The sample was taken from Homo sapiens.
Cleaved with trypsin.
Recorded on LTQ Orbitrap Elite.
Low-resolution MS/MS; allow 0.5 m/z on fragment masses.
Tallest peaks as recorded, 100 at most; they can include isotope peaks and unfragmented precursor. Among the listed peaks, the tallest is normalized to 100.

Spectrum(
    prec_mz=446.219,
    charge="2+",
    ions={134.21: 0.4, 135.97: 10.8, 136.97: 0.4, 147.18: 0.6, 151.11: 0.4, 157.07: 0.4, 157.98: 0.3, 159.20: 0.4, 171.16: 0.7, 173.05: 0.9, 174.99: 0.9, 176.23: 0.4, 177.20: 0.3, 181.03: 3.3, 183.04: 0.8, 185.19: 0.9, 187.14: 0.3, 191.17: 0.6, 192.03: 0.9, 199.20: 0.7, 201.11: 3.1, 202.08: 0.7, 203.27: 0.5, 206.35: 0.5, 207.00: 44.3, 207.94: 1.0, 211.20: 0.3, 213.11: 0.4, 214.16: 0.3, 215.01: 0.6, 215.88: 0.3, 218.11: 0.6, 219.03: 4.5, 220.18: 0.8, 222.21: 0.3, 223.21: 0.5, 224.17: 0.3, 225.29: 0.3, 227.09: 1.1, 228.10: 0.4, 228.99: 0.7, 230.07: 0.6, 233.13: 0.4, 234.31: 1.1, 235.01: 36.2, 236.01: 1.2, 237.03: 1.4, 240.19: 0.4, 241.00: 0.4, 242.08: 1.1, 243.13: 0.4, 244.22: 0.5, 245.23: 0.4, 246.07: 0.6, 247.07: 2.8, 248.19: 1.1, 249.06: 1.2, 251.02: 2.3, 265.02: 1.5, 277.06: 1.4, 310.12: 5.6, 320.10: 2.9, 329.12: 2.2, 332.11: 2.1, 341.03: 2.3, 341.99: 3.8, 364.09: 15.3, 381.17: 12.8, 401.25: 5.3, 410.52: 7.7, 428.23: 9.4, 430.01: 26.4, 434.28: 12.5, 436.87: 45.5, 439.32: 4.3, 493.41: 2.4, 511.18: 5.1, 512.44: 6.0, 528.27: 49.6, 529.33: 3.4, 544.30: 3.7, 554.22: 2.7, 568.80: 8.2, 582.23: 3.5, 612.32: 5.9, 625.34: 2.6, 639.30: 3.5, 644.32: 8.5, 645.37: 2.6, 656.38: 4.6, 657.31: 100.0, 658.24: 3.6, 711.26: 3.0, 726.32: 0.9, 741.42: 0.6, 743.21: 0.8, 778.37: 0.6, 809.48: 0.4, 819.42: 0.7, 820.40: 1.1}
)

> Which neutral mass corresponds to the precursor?
890.423 Da. Working: subtract the proton mass 1.00728 from the m/z, then multiply by 2.

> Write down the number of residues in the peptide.
7 residues long.

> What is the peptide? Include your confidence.
AYEFAER(+6)
Estimated confidence: 99%
Could also be: none close

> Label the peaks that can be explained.
y1 +R(+6) at 181.03; y2 +E at 310.12; y3 +A at 381.17; y4 +F at 528.27; y5 +E at 657.31; y5(2+) at 329.12; b2 +AY at 235.01; b3 +E at 364.09; b5 +FA at 582.23; b6 +E at 711.26; y5-H2O at 639.30; a2 at 207.00; a5 at 554.22; precursor-H2O(2+) at 436.87; imm Y at 135.97; y4 13C at 529.33; y5 13C at 658.24

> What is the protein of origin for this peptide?
Clathrin heavy chain 2 (CLTCL1, P53675), residues 1095 to 1101 (other genes whose proteins hold it: 1).

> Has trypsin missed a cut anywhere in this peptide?
No.